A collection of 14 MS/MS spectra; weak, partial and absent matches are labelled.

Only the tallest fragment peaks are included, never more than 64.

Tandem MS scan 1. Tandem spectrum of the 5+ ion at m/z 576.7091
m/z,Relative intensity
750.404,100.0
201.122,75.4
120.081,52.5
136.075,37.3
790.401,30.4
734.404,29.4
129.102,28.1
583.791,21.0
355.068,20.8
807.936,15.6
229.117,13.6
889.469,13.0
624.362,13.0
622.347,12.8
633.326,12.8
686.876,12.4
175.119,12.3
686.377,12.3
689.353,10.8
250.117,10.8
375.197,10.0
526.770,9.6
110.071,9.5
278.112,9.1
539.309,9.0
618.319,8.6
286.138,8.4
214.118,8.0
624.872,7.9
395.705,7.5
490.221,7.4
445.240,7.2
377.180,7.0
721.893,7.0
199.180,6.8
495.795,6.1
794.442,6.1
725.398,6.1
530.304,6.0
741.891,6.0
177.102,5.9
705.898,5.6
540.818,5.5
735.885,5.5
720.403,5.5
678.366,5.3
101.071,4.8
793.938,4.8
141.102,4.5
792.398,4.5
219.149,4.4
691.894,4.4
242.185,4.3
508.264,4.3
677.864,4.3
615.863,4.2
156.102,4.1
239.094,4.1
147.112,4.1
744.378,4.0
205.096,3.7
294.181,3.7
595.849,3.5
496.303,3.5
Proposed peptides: {"LIRDKVAGHSLGYGFVNYVTAKDAER": 0.99}
Marked peaks: 201.12 is internal SL, 120.08 is imm. F, 136.08 is imm. Y, 790.40 is y7+, 734.40 is b14++, 583.79 is y10++, 807.94 is b15++, 889.47 is y8+, 624.36 is b12++, 633.33 is y11++, 175.12 is y1+, 689.35 is y6+, 250.12 is internal NY-CO, 375.20 is y3+, 526.77 is y9++, 110.07 is imm. H, 278.11 is internal NY, 539.31 is b10++, 618.32 is y5+, 214.12 is internal VN, 395.71 is y7++, 490.22 is y4+, 445.24 is y8++, 377.18 is internal VNY, 199.18 is a2+, 495.80 is b9++, 725.40 is b14-H2O++, 530.30 is b10-H2O++, 177.10 is internal GF-CO, 705.90 is b13++, 205.10 is internal GF, 595.85 is b11++

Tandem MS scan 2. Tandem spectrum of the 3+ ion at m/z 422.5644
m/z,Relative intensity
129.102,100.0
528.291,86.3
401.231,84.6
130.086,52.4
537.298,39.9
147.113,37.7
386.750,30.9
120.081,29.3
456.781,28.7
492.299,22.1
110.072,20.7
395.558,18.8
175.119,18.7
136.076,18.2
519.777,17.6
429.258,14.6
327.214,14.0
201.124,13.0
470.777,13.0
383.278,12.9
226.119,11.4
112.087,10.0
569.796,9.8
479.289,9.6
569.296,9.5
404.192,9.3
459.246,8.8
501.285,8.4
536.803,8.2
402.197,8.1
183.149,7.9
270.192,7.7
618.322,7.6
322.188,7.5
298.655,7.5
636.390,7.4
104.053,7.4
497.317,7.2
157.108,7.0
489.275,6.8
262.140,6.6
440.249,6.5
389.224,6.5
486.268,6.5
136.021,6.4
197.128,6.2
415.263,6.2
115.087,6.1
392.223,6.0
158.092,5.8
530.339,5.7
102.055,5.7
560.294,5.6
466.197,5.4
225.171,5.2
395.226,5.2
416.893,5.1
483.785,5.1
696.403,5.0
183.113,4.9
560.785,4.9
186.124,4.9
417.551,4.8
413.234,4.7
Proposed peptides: {"RLLNRFGM[Oxidation]DK": 0.99}
Marked peaks: 129.10 is y1-H2O+, 401.23 is precursor-CH4SO+++, 130.09 is y1-NH3+, 147.11 is y1+, 120.08 is imm. F, 429.26 is b7++, 327.21 is b5++, 383.28 is b3+, 112.09 is imm. R-NH3, 402.20 is y4-CH4SO+, 270.19 is b2+, 636.39 is b5-NH3+, 104.05 is imm. M, 497.32 is b4+, 262.14 is y2+, 560.29 is b9++, 466.20 is y4+, 416.89 is precursor-NH3+++

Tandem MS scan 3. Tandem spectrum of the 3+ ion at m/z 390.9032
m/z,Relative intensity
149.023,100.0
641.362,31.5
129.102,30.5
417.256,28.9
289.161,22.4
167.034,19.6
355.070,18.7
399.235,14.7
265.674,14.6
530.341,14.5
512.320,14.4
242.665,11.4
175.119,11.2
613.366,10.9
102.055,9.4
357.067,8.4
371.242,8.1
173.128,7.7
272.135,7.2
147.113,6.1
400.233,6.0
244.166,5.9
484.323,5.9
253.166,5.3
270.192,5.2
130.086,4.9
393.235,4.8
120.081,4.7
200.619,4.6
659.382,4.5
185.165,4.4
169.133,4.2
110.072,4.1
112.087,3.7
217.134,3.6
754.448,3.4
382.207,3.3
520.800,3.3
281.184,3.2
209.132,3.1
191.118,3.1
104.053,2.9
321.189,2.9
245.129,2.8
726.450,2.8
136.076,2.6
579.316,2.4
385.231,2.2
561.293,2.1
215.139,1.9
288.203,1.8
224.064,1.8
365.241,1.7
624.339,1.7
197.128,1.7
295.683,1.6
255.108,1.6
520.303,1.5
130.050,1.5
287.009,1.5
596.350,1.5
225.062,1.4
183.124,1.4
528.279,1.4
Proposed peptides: {"IREIELKNR": 0.99}
Marked peaks: 641.36 is b5+, 417.26 is y3+, 289.16 is y2+, 399.24 is b3+, 265.67 is y4++, 530.34 is y4+, 512.32 is b4+, 175.12 is y1+, 613.37 is a5+, 102.06 is imm. E, 371.24 is a3+, 272.14 is y2-NH3+, 400.23 is y3-NH3+, 484.32 is a4+, 253.17 is b2-NH3+, 270.19 is b2+, 200.62 is y3-NH3++, 659.38 is y5+, 112.09 is imm. R-NH3, 754.45 is b6+, 382.21 is b3-NH3+, 520.80 is y8-NH3++, 209.13 is y3++, 191.12 is b3-H2O++, 726.45 is a6+, 385.23 is precursor-NH3+++, 624.34 is b5-NH3+, 520.30 is y8-H2O++, 528.28 is internal REIE

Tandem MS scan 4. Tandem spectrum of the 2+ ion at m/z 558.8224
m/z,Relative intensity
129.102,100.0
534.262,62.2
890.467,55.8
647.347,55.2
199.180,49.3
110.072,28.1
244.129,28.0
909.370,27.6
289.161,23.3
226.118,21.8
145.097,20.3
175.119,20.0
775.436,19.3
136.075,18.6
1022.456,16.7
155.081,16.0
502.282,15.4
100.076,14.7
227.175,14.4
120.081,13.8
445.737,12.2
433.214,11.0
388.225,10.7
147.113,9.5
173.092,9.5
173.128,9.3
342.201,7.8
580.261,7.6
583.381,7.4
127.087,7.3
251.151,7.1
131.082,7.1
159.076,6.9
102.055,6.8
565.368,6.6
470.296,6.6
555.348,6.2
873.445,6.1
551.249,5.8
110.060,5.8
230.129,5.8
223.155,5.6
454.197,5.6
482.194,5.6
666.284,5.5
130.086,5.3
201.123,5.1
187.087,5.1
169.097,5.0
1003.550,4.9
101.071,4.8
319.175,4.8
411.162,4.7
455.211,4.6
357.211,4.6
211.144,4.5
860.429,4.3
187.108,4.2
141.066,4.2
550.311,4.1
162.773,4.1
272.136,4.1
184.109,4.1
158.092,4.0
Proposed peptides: {"LLDKITNGSR": 0.99}
Marked peaks: 534.26 is y5+, 890.47 is y8+, 647.35 is y6+, 199.18 is a2+, 244.13 is internal DK, 175.12 is y1+, 775.44 is y7+, 502.28 is y9++, 227.18 is b2+, 445.74 is y8++, 433.21 is y4+, 388.23 is y7++, 342.20 is b3+, 583.38 is b5+, 565.37 is b5-H2O+, 470.30 is b4+, 873.45 is y8-NH3+, 1003.55 is y9+, 319.18 is y3+, 357.21 is internal LDK, 550.31 is precursor-NH3++, 158.09 is y1-NH3+

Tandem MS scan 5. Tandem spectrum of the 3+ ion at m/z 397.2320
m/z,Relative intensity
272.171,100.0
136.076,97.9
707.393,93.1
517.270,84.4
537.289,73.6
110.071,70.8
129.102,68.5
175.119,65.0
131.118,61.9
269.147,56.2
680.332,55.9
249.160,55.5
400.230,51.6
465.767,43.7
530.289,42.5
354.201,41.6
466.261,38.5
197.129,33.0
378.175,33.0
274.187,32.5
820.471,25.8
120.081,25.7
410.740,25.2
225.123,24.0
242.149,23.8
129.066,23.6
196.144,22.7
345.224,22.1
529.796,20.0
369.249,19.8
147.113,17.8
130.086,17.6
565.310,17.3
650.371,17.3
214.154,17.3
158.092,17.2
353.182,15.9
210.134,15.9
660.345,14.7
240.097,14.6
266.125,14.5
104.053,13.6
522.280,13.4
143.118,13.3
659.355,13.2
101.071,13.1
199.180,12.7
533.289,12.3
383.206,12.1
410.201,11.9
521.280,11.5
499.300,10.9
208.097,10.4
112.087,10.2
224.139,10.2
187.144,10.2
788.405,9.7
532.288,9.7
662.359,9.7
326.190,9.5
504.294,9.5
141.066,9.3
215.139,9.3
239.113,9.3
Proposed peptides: {"LQQLGLHQPR": 0.99}
Marked peaks: 272.17 is y2+, 707.39 is y6+, 537.29 is y4+, 110.07 is imm. H, 175.12 is y1+, 269.15 is y4++, 400.23 is y3+, 530.29 is y9-NH3++, 354.20 is y6++, 466.26 is b4-NH3+, 820.47 is y7+, 410.74 is y7++, 225.12 is b2-NH3+, 242.15 is b2+, 650.37 is y5+, 214.15 is a2+, 158.09 is y1-NH3+, 353.18 is b3-NH3+, 266.13 is internal HQ, 101.07 is imm. Q, 383.21 is y3-NH3+, 112.09 is imm. R-NH3, 224.14 is b2-H2O+

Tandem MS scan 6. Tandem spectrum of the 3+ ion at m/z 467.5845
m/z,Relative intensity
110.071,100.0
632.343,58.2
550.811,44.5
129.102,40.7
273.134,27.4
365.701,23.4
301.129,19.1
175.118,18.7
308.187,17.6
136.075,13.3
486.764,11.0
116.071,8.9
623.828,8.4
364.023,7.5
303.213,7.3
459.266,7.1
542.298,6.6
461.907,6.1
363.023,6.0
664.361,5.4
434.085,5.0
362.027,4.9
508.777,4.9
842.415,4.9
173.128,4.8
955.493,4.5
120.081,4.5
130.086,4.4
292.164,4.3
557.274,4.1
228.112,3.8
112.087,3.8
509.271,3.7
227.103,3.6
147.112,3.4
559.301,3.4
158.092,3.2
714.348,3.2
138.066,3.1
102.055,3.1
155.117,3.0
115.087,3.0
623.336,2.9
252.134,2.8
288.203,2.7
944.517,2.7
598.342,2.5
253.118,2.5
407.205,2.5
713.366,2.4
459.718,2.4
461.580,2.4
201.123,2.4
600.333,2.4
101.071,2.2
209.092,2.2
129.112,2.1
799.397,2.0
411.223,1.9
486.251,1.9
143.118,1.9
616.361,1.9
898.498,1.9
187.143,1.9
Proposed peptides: {"HYKIEDRGNLR": 0.99}
Marked peaks: 110.07 is imm. H, 632.34 is y10++, 550.81 is y9++, 273.13 is a2+, 365.70 is y6++, 301.13 is b2+, 175.12 is y1+, 308.19 is y5++, 136.08 is imm. Y, 486.76 is y8++, 623.83 is y10-NH3++, 459.27 is y4+, 461.91 is precursor-NH3+++, 842.42 is y7-NH3+, 955.49 is y8-NH3+, 292.16 is internal YK, 557.27 is b9++, 112.09 is imm. R-NH3, 158.09 is y1-NH3+, 102.06 is imm. E, 623.34 is y10-H2O++, 288.20 is y2+, 598.34 is y5-NH3+, 713.37 is y6-NH3+, 461.58 is precursor-H2O+++, 129.11 is imm. R, 486.25 is internal KIED

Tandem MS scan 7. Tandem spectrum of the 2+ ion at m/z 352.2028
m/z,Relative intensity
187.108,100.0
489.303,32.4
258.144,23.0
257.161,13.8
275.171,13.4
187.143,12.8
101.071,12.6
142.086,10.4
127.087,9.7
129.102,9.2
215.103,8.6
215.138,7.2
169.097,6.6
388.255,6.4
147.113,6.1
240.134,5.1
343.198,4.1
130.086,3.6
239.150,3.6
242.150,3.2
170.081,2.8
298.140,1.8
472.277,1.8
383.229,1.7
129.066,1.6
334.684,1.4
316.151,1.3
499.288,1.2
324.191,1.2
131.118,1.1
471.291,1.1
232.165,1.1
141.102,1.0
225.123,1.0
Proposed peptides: {"DVTGALK": 0.70, "other": 0.30}
Marked peaks: 187.11 is a2+, 489.30 is y5+, 258.14 is internal VTG, 101.07 is internal GA-CO, 129.10 is y1-H2O+, 215.10 is b2+, 388.26 is y4+, 147.11 is y1+, 240.13 is internal VTG-H2O, 343.20 is precursor-H2O++, 130.09 is y1-NH3+, 242.15 is internal GAL, 298.14 is b3-H2O+, 472.28 is y5-NH3+, 129.07 is internal GA, 316.15 is b3+, 471.29 is y5-H2O+

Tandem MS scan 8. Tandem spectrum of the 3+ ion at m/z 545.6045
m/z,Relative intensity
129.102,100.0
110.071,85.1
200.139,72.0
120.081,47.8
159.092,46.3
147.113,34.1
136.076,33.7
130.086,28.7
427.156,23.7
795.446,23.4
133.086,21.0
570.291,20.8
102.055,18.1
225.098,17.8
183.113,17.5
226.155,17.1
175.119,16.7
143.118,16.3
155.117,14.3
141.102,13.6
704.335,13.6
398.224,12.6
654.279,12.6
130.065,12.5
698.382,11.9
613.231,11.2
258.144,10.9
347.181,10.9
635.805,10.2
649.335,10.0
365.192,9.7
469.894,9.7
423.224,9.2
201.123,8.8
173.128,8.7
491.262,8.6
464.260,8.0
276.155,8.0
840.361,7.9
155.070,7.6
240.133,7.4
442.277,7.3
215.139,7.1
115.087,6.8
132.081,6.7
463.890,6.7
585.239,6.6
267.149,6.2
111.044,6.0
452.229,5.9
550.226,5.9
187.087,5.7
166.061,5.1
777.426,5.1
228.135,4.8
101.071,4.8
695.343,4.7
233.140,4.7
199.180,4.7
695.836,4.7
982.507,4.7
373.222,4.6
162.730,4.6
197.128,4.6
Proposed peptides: {"NIHSSDWPKFFEK": 0.99}
Marked peaks: 129.10 is y1-H2O+, 110.07 is imm. H, 200.14 is a2+, 120.08 is imm. F, 159.09 is imm. W, 147.11 is y1+, 130.09 is y1-NH3+, 427.16 is internal HSSD, 795.45 is y6+, 570.29 is y4+, 102.06 is imm. E, 225.10 is internal HS, 226.16 is internal PK, 704.34 is y11++, 398.22 is y6++, 654.28 is b6+, 698.38 is y5+, 258.14 is y2-H2O+, 347.18 is b3-H2O+, 635.81 is y10++, 649.34 is internal PKFFE, 365.19 is b3+, 469.89 is y11+++, 423.22 is y3+, 491.26 is y7++, 276.16 is y2+, 840.36 is b7+, 452.23 is b4+, 777.43 is y6-H2O+, 228.14 is b2+, 695.34 is y11-H2O++, 373.22 is internal PKF

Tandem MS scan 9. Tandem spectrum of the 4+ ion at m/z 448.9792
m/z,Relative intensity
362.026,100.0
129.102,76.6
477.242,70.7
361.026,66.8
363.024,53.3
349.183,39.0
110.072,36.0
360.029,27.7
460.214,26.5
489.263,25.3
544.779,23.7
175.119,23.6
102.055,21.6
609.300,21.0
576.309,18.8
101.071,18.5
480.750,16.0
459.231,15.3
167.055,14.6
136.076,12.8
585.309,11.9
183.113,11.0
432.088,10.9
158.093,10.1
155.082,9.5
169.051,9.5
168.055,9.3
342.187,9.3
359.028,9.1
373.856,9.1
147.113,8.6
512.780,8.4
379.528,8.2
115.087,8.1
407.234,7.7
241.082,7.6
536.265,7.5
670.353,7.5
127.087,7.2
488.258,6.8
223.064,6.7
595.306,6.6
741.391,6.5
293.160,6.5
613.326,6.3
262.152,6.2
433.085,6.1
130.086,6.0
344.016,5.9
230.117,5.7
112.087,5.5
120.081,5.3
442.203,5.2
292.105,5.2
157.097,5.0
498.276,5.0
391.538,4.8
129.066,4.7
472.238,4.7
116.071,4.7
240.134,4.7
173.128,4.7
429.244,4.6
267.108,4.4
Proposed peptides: {"KALSRQEM[Oxidation]QEVQSSR": 0.99}
Marked peaks: 477.24 is y4+, 349.18 is y3+, 460.21 is y4-NH3+, 544.78 is b9++, 175.12 is y1+, 102.06 is imm. E, 609.30 is b10++, 576.31 is y5+, 101.07 is imm. Q, 480.75 is b8++, 459.23 is y4-H2O+, 183.11 is b2-NH3+, 158.09 is y1-NH3+, 407.23 is b7++, 536.27 is b9-NH3++, 262.15 is y2+, 230.12 is y4-H2O++, 112.09 is imm. R-NH3, 472.24 is b8-NH3++

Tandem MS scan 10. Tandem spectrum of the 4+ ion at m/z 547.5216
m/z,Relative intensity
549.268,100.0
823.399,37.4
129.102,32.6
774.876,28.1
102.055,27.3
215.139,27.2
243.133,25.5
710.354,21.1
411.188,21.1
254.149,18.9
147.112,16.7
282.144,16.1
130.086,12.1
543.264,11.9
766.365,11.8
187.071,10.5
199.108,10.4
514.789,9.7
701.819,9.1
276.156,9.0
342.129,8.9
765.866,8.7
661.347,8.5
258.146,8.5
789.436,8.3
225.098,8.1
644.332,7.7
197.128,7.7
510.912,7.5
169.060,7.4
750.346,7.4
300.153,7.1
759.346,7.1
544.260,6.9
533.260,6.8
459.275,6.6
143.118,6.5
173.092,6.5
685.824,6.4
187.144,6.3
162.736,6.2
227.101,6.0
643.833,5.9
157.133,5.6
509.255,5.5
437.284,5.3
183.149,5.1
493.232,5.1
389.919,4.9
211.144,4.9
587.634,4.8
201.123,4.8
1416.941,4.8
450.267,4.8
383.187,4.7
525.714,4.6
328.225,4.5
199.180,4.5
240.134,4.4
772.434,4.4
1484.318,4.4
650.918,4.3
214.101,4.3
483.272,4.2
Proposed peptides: {"EGLELPEDEEEKKKQEEK": 0.99}
Marked peaks: 549.27 is y13+++, 823.40 is y13++, 129.10 is y1-H2O+, 774.88 is y12++, 102.06 is a1+, 215.14 is internal LE-CO, 243.13 is internal LE, 710.35 is y11++, 411.19 is b4-H2O+, 147.11 is y1+, 282.14 is b3-H2O+, 130.09 is y1-NH3+, 543.26 is precursor-NH3++++, 766.37 is y12-NH3++, 187.07 is b2+, 199.11 is internal PE-CO, 514.79 is y8-H2O++, 276.16 is y2+, 342.13 is internal PED, 765.87 is y12-H2O++, 661.35 is y5+, 258.15 is y2-H2O+, 789.44 is y6+, 644.33 is y5-NH3+, 169.06 is b2-H2O+, 300.15 is b3+, 533.26 is y4+, 459.28 is y7++, 227.10 is internal PE, 643.83 is y10-H2O++, 183.15 is internal LP-CO, 211.14 is internal LP, 450.27 is y7-H2O++, 772.43 is y6-NH3+

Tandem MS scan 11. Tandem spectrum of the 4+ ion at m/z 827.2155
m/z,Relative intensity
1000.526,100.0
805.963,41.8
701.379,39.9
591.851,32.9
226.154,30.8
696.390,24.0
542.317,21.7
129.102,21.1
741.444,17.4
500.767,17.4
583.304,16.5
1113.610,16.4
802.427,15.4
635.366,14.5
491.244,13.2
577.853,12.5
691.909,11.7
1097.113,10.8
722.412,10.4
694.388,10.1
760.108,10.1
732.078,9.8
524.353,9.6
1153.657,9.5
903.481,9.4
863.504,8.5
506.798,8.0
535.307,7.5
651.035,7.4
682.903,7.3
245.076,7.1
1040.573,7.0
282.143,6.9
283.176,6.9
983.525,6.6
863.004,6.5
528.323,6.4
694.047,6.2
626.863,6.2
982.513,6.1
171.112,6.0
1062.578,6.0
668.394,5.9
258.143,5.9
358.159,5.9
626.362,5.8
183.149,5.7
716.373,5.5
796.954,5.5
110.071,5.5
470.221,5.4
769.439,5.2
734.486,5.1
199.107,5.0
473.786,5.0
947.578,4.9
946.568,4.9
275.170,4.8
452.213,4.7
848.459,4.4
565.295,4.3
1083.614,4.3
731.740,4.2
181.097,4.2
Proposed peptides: {"IGPKKPLPDHVSIVEPKDEILPTTPISEQK": 0.99}
Marked peaks: 1000.53 is y9+, 805.96 is b15++, 701.38 is y6+, 591.85 is b11++, 226.15 is internal PK, 696.39 is internal PKDEIL, 542.32 is b10++, 129.10 is y1-H2O+, 741.44 is b14++, 500.77 is y9++, 583.30 is internal PKDEI, 1113.61 is y10+, 802.43 is y7+, 635.37 is b12++, 491.24 is y4+, 691.91 is b13++, 1097.11 is b20++, 694.39 is b19+++ iso1, 732.08 is b20+++ iso1, 524.35 is b5+, 1153.66 is b21++, 903.48 is y8+, 651.04 is b18+++, 682.90 is b13-H2O++, 245.08 is internal DE, 1040.57 is b19++, 283.18 is internal GPK, 694.05 is b19+++, 626.86 is b12-H2O++ iso1, 982.51 is y9-H2O+, 171.11 is b2+, 1062.58 is y19++, 258.14 is y2-NH3+, 358.16 is internal DEI, 626.36 is b12-H2O++, 796.95 is b15-H2O++, 110.07 is imm. H, 470.22 is internal EPKD, 769.44 is b21+++, 734.49 is b7+, 199.11 is internal PT, 473.79 is b9++, 947.58 is b9+ iso1, 946.57 is b9+, 275.17 is y2+, 848.46 is y15++, 731.74 is b20+++, 181.10 is internal PT-H2O

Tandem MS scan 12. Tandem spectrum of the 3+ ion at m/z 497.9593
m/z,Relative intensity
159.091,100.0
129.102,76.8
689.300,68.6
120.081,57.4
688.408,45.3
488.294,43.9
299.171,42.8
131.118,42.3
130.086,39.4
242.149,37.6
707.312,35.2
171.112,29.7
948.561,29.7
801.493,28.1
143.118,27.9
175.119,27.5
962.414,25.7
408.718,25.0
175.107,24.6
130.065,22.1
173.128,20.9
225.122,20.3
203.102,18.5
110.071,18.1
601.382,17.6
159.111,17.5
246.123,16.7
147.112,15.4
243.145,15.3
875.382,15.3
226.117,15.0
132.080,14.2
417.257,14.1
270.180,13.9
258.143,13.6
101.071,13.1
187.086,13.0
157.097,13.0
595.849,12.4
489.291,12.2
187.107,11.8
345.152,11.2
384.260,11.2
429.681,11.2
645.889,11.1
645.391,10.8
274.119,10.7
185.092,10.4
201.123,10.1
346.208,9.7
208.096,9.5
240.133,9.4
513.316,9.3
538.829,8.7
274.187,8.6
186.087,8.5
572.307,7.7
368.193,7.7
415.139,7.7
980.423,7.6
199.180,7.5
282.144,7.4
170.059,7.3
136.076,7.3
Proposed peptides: {"TTVNKFLSLANKR": 0.99}
Marked peaks: 120.08 is imm. F, 688.41 is y6+, 488.29 is y4+, 299.17 is internal LAN, 948.56 is y8+, 801.49 is y7+, 175.12 is y1+, 175.11 is a2+, 203.10 is b2+, 601.38 is y5+, 417.26 is y3+, 595.85 is y10++, 645.89 is y11++ iso1, 645.39 is y11++, 185.09 is b2-H2O+, 538.83 is y9++

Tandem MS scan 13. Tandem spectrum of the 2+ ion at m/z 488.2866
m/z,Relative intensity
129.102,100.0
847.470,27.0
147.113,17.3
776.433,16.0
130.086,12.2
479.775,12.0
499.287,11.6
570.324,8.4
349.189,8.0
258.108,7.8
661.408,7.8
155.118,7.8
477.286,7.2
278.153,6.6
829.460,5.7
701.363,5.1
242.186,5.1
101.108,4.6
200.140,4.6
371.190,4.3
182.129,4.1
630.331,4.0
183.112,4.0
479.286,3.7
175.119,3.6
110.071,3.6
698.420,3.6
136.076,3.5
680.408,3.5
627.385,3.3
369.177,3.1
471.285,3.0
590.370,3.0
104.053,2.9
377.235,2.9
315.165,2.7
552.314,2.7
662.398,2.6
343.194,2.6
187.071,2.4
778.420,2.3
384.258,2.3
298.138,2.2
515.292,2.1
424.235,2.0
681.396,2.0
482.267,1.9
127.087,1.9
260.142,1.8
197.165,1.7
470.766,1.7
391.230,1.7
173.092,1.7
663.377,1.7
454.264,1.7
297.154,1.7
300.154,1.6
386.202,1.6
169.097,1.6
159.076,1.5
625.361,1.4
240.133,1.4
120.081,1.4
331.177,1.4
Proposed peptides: {"KADALKAMK": 0.99}
Marked peaks: 129.10 is y1-H2O+, 847.47 is y8+, 147.11 is y1+, 776.43 is y7+, 130.09 is y1-NH3+, 479.78 is precursor-NH3++, 499.29 is b5+, 349.19 is y3+, 258.11 is internal ADA, 661.41 is y6+, 477.29 is y4+, 278.15 is y2+, 829.46 is b8+, 242.19 is internal LK, 101.11 is a1+, 200.14 is b2+, 371.19 is internal ADAL, 182.13 is b2-H2O+, 183.11 is b2-NH3+, 479.29 is precursor-H2O++, 698.42 is b7+, 680.41 is b7-H2O+, 627.39 is b6+, 369.18 is b4-NH3+, 590.37 is y5+, 104.05 is imm. M, 315.17 is b3+, 187.07 is internal AD, 384.26 is internal ALKA, 298.14 is b3-NH3+, 424.24 is y8++, 681.40 is b7-NH3+, 482.27 is b5-NH3+, 260.14 is y2-H2O+, 297.15 is b3-H2O+, 300.15 is internal DAL, 386.20 is b4+, 159.08 is internal AD-CO, 331.18 is y3-H2O+

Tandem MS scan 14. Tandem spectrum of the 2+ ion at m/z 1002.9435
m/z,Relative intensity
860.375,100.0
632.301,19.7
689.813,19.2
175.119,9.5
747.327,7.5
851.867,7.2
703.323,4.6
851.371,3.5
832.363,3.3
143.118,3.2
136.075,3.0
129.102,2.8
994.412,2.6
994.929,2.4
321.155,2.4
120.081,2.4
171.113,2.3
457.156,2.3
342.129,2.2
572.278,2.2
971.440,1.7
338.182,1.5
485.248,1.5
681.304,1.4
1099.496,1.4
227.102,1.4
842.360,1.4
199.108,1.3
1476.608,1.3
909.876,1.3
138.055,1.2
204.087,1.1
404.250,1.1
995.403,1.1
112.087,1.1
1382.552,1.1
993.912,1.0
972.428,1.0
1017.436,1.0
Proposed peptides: {"AVDPEDDFQREMSFYR": 0.99}
Marked peaks: 860.38 is y13++, 632.30 is y9++, 689.81 is y10++, 175.12 is y1+, 747.33 is y11++, 851.87 is y13-NH3++, 703.32 is y5+, 851.37 is y13-H2O++, 832.36 is y6+, 143.12 is a2+, 136.08 is imm. Y, 321.16 is y2-NH3+, 120.08 is imm. F, 171.11 is b2+, 457.16 is internal DPED, 342.13 is internal DPE, 572.28 is y4+, 971.44 is y7-NH3+, 338.18 is y2+, 485.25 is y3+, 681.30 is y10-NH3++, 1099.50 is y8-NH3+, 227.10 is internal PE, 199.11 is internal PE-CO, 1476.61 is y11-NH3+, 112.09 is imm. R-NH3

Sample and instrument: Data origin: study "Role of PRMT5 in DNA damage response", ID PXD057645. The sample was prepared from Homo sapiens. The study examines PRMT5, a symmetric arginine dimethyltransferase, and its interacting nuclear and mitochondrial proteins in human cells, and evaluates arginine methylation of these partners. Peptides were generated by digestion with trypsin. Which instrument and fragmentation? Orbitrap Exploris 240 and HCD.